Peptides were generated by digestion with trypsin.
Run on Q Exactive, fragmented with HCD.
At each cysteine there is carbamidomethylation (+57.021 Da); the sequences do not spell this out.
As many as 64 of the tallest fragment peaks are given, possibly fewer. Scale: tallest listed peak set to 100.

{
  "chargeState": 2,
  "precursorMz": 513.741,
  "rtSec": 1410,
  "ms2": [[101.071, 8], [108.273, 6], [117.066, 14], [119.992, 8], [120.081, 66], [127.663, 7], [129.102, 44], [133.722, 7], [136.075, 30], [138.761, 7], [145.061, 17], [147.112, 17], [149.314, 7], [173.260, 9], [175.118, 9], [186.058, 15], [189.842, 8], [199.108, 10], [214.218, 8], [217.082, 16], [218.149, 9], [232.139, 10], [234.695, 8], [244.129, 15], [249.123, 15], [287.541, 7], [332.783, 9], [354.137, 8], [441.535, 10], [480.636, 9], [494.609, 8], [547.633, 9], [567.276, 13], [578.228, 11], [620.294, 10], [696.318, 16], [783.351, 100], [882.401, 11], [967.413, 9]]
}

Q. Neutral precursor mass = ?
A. Multiplying (m/z − 1.00728) by 2 gives a neutral mass of 1025.467 Da.

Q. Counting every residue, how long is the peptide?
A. It contains 10 residues.

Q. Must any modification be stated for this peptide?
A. No, nothing to report.

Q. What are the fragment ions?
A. y1 +K at 147.112; y2 +A at 218.149; y5 +GEY at 567.276; y6 +E at 696.318; y7 +S at 783.351; b2 +SG at 145.061; b3 +V at 244.129; y1-H2O at 129.102; a2 at 117.066; Y immonium at 136.075

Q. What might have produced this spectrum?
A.
1) SGVSEGEYAK [confident, 99%]

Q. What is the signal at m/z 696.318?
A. The identity of the m/z 696.318 peak is y6: the last 6 residues (EGEYAK), charge 1+.

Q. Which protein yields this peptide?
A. Bm5200, isoform b (Bm5200, A0A0J9XW21), residues 747 to 756.